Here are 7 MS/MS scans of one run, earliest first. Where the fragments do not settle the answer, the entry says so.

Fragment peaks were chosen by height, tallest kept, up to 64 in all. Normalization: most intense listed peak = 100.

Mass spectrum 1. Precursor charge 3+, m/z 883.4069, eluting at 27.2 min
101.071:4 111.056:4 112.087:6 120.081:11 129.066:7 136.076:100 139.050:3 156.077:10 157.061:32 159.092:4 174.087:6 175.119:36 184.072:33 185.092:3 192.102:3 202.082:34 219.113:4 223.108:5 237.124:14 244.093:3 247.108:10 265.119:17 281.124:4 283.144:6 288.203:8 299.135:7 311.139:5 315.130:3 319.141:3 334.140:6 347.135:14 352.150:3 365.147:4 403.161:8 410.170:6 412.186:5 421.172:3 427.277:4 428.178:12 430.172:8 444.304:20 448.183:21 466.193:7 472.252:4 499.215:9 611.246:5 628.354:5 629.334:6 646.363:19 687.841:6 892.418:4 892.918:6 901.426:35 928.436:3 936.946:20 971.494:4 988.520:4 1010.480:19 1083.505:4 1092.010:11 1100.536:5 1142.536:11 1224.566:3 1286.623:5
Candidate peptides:
1. (+57.02)-GSYTYFAPSNEAWENLDSDIRR: 0.75
2. anything else: 0.25
Ions assigned:
mz,ion
136.08,Y immonium
175.12,y1
901.43,y15^2+
202.08,b2
184.07,b2-H2O
448.18,b4-H2O
444.30,y3
936.95,y16^2+
1010.48,y17^2+
646.36,y5
265.12,internal YT
347.14,b3-H2O
237.12,internal YT-CO
428.18,internal YTY
1092.01,y18^2+
120.08,F immonium
1142.54,y19^2+
247.11,internal YT-H2O
499.22,internal PSNEA
430.17,internal WEN
466.19,b4
299.14,internal PSN
410.17,internal YTY-H2O
283.14,internal YF-CO
892.92,y15-NH3^2+
174.09,a2
334.14,internal SYT-H2O
687.84,y11^2+
112.09,R-NH3 immonium
629.33,y5-NH3
611.25,b5-H2O
628.35,y5-H2O
1100.54,y9-NH3
1286.62,y10-NH3
412.19,internal TYF
311.14,internal YF
971.49,y8-NH3
365.15,b3
988.52,y8
219.11,internal FA
159.09,W immonium
427.28,y3-NH3
1083.51,y18-NH3^2+
281.12,internal PSN-H2O
472.25,internal SDIR
892.42,y15-H2O^2+
315.13,internal NEA
244.09,internal NE
185.09,internal PS
352.15,internal SYT
928.44,y16-NH3^2+

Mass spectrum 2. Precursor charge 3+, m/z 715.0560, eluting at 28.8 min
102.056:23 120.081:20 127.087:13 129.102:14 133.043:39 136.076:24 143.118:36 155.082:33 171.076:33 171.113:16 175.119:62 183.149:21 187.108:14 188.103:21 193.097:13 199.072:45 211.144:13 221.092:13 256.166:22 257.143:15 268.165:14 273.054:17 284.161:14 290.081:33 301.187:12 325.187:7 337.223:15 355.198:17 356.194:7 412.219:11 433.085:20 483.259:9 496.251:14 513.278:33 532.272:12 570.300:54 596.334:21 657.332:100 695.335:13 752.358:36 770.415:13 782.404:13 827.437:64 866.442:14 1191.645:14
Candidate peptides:
1. GLP(+15.99)GIAGALGEPGPLGISGPP(+15.99)GAR: 0.30
2. anything else: 0.70
Ions assigned:
mz,ion
657.33,y7
827.44,y9
175.12,y1
570.30,y6
143.12,a2
171.08,internal P(+15.99)G
155.08,internal PG
513.28,y5
102.06,E immonium
256.17,a3
596.33,y13^2+
183.15,internal PL-CO
355.20,internal P(+15.99)GIA
171.11,b2
257.14,y5^2+
268.17,internal GPL
496.25,y5-NH3
1191.65,y13
284.16,b3
211.14,internal PL
770.42,y8
127.09,internal PG-CO
412.22,internal P(+15.99)GIAG
483.26,internal P(+15.99)GIAGA
325.19,internal GPLG

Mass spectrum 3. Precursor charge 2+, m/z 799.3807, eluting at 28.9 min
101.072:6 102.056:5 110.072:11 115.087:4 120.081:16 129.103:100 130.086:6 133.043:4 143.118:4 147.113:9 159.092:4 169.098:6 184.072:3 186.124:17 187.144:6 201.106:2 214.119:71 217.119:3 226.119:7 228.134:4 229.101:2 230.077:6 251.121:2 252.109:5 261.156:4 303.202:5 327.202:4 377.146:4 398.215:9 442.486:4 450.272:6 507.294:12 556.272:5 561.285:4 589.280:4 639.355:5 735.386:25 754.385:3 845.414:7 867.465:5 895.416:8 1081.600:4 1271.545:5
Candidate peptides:
1. (+57.02)-VGINDFC(+57.02)PMGFGVK: 0.70
2. anything else: 0.30
Ions assigned:
mz,ion
129.10,a1
214.12,b2
735.39,y7
186.12,a2
120.08,F immonium
507.29,y5
147.11,y1
895.42,y8
450.27,y4
230.08,internal ND
130.09,y1-NH3
556.27,b5
303.20,y3
1271.55,y11
377.15,internal NDF
133.04,C(cam) immonium
589.28,internal PMGFGV
228.13,internal IN
327.20,b3
229.10,internal PM
201.11,internal PM-CO

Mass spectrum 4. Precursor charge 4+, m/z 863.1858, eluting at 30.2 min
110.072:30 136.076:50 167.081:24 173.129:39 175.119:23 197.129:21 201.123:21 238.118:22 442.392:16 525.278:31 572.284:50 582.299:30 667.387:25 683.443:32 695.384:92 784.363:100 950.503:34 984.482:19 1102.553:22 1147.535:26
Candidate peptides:
1. (+57.02)-RVPDGLPSALEQLYLEHNNVYTVPDSYFR: 0.40
2. anything else: 0.60
Ions assigned:
mz,ion
784.36,y6
695.38,b6
572.28,y4
136.08,Y immonium
173.13,internal TV-CO
950.50,b9
525.28,b4
110.07,H immonium
582.30,b5
1147.54,y9
667.39,a6
175.12,y1
1102.55,b19^2+
197.13,internal VP
201.12,internal TV
984.48,y8

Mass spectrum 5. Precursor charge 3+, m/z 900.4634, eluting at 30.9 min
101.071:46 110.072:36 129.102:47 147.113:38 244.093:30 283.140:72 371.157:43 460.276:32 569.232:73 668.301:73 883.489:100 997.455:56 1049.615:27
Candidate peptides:
1. (+57.02)-DATSHVLTDLEPGQEYTVLLIAEK: 0.40
2. anything else: 0.60
Ions assigned:
mz,ion
668.30,b6
569.23,b5
283.14,internal PGQ
997.46,b9
129.10,y1-H2O
101.07,Q immonium
147.11,y1
110.07,H immonium
460.28,y4
244.09,b2
1049.62,y9

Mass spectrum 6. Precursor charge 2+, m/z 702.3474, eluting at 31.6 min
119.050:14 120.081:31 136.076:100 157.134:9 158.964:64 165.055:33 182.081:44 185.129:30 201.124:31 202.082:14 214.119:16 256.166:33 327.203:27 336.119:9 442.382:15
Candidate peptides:
1. LAAAVSNFGYDLY: 0.80
2. anything else: 0.20
Ions assigned:
mz,ion
136.08,Y immonium
182.08,y1
256.17,b3
120.08,F immonium
185.13,b2
327.20,b4
214.12,internal AAA
202.08,internal SN
157.13,a2
336.12,internal GYD

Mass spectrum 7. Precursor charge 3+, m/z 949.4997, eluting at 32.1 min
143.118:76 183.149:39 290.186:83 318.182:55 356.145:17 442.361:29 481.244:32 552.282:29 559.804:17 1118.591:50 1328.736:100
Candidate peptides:
1. (+57.02)-LFYAPTSGGPEELVPIPGNTNYAILR: 0.35
2. anything else: 0.65
Ions assigned:
mz,ion
1328.74,y12
290.19,a2
143.12,a1
318.18,b2
1118.59,y10
481.24,b3
552.28,b4
356.15,internal PEE
559.80,y10^2+

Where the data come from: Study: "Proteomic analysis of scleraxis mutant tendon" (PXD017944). Sample: Mus musculus. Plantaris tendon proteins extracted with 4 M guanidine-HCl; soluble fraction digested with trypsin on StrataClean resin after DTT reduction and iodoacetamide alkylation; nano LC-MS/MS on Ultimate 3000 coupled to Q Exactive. Sample details: material: plantaris tendon; genotype: wild type; treatment: mechanical overload; time: 14 days overload; extract: 4 M guanidine-HCl soluble fraction. Proteolysis: trypsin. Analysis was carried out on Q Exactive.